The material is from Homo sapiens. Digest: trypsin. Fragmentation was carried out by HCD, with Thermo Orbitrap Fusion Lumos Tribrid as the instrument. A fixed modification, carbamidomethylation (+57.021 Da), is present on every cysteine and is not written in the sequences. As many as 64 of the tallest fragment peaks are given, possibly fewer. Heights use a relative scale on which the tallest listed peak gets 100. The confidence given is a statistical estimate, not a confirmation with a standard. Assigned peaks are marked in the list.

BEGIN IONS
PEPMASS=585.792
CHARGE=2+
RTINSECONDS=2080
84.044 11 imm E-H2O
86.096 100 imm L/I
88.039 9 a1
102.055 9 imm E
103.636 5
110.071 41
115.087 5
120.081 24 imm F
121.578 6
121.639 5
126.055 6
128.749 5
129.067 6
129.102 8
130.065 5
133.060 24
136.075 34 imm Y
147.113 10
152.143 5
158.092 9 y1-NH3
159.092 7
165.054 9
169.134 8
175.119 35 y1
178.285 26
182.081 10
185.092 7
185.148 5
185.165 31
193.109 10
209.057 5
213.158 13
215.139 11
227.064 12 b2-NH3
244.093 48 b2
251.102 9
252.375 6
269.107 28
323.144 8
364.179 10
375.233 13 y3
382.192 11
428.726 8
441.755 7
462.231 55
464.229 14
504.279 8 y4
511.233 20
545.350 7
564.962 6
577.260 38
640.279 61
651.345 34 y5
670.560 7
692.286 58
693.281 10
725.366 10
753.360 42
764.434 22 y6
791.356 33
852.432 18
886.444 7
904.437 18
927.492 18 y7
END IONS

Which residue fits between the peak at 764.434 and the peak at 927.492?
Observed difference: 163.058. Matching residue: tyrosine (Y). Residue mass: 163.063.

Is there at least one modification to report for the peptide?
None.

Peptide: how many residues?
Residue count: 9.

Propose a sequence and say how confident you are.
{"DQYIFELSR": "99%"}

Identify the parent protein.
Vitamin D-binding protein (GC, Q3MHN5, Bos taurus), residues 343 to 351.